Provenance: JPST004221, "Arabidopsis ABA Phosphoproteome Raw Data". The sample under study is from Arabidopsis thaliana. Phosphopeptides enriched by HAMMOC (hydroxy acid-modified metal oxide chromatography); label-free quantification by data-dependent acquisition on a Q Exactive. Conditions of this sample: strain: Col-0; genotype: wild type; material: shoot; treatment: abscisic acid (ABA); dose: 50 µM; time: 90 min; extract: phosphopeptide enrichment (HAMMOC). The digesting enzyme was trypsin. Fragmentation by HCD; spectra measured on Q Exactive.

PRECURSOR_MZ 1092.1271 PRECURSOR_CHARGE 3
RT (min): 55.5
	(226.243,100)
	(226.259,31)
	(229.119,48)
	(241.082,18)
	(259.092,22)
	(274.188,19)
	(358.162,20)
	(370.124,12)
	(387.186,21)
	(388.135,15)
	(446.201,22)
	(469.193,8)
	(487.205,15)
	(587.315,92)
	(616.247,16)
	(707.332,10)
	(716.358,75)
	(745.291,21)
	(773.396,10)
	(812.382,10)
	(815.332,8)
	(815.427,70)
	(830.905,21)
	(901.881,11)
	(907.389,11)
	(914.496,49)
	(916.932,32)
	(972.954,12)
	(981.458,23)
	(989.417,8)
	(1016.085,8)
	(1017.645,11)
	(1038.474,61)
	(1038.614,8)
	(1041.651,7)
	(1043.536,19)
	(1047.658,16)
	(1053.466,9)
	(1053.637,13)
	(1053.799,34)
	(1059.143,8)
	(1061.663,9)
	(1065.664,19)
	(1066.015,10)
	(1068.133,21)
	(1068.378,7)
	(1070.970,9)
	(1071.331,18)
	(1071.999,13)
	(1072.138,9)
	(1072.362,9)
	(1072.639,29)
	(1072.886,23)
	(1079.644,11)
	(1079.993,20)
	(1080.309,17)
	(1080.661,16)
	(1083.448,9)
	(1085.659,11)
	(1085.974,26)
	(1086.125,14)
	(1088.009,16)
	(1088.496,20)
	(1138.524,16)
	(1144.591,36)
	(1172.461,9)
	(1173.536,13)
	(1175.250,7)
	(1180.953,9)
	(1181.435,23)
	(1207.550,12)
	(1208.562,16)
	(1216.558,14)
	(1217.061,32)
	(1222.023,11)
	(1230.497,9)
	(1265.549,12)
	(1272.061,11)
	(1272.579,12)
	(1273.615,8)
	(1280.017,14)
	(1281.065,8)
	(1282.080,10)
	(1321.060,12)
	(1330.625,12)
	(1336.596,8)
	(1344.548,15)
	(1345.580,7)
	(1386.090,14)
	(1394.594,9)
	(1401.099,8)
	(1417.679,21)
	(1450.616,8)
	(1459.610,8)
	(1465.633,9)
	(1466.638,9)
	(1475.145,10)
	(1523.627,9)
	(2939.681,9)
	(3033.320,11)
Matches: {"VEEEEESS(ph)TVNEGDDKSGETEVVEPSEVR": 0.80, "VEEEEES(ph)STVNEGDDKSGETEVVEPSEVR": 0.15}
Measured neutral mass: 3273.359 Da
Peak assignments (first sequence): y5 587.315; y6 716.358; y7 815.427; y19^2+ 1038.474; y8 914.496; b2 229.119; y10 1144.591; y23-H3PO4^2+ M+1 1217.061; y17^2+ 916.932; b10-H2O 1181.435; y18^2+ 981.458; EE internal 259.092; y15^2+ 830.905; y13 1417.679; b6 745.291; b3 358.162; y9 1043.536; y2 274.188; EE-H2O internal 241.082; b5 616.247; y21^2+ 1138.524; y20^2+ 1088.009; b4 487.205; EEE internal 388.135; b24^2+ 1344.548; parent-H2O^3+ 1086.125; y25-NH3^2+ 1386.090; y23-H3PO4^2+ 1216.558; b23^2+ 1280.017; y18-NH3^2+ 972.954; y23^2+ 1265.549; EEE-H2O internal 370.124; y24-H2O^2+ 1321.060; y22^2+ 1222.023; y14^2+ 773.396; b21^2+ 1180.953; y25^2+ 1394.594; b22^2+ 1230.497; y27^2+ 1523.627; y26-NH3^2+ 1450.616; y11 1273.615; b4-H2O 469.193; y27^3+ 1016.085; y24-H3PO4^2+ 1281.065